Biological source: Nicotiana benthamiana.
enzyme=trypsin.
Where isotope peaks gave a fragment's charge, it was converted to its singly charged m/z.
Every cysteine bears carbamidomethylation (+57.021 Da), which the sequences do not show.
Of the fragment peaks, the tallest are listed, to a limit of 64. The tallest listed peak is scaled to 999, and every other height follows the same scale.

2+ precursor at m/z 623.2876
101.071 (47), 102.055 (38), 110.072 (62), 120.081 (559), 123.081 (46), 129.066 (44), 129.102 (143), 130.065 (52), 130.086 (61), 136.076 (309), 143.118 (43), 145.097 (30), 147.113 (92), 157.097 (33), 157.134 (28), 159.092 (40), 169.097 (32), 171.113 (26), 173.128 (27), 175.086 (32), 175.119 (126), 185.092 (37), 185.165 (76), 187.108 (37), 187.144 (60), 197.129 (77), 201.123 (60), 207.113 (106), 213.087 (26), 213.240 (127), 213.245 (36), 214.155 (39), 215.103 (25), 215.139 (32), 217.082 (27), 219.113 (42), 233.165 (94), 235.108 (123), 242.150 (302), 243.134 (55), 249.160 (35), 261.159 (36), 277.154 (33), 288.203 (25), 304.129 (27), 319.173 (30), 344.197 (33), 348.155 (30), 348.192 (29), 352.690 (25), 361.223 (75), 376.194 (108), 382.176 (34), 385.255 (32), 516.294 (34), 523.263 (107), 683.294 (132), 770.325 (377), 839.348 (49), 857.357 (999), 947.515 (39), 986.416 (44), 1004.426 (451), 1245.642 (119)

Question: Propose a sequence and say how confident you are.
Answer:
#1 AGLFSSCFGGSR 0.99

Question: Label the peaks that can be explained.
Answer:
y_8: 857.357
imm(F): 120.081
y_9: 1004.426
y_7: 770.325
b_3: 242.150
y_6: 683.294
y_1: 175.119
internal FS: 235.108
y_4: 376.194
y_5: 523.263
internal FS-CO: 207.113
internal LF-CO: 233.165
y_8-H2O: 839.348
a_2: 101.071
b_2: 129.066
y_9-H2O: 986.416
internal GL-CO: 143.118
a_3: 214.155
internal LF: 261.159
y_3: 319.173
internal LFS: 348.192
internal GL: 171.113

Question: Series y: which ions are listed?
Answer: y1, y3, y4, y5, y6, y7, y8 and y9.

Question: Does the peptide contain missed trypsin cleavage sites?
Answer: There are none.

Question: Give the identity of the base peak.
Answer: m/z 857.357 is y_8: the last 8 residues (SSCFGGSR), charge 1+.

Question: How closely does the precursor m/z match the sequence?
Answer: Calculated m/z 623.2877 implies an error of -0.1 ppm.